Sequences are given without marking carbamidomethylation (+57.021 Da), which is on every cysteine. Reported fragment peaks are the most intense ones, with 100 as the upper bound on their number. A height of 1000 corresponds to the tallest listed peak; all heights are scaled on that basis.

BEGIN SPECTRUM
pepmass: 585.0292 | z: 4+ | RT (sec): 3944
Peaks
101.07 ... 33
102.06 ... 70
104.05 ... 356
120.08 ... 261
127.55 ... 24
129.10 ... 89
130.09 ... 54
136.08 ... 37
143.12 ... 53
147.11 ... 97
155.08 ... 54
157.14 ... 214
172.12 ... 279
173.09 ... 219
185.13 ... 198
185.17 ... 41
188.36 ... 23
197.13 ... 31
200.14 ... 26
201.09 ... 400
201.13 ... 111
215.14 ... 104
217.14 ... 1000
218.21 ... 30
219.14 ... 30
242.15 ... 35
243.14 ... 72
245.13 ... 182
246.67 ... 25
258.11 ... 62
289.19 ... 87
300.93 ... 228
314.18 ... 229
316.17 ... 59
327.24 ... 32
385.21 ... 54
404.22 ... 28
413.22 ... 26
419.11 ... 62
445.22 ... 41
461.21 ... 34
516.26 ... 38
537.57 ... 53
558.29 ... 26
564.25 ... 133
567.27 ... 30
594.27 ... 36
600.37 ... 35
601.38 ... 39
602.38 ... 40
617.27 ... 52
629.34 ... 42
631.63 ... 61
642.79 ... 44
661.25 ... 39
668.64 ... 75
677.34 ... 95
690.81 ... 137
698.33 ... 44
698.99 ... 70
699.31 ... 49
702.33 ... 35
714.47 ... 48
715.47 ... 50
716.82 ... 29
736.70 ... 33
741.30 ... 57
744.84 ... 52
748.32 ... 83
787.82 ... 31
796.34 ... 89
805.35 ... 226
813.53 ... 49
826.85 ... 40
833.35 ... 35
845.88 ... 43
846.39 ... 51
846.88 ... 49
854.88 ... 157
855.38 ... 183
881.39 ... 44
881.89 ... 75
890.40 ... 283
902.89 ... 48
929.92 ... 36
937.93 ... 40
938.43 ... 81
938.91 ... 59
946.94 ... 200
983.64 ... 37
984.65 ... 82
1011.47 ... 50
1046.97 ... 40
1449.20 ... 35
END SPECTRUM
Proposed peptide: none found
Measured neutral mass: 2336.088 Da

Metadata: The sample: material: bacterial cells; medium: meat simulation medium; time: exponential growth phase. Peptides were produced with trypsin as the protease. Mass spectrometer: Q Exactive HF-X. Fragmentation method: HCD.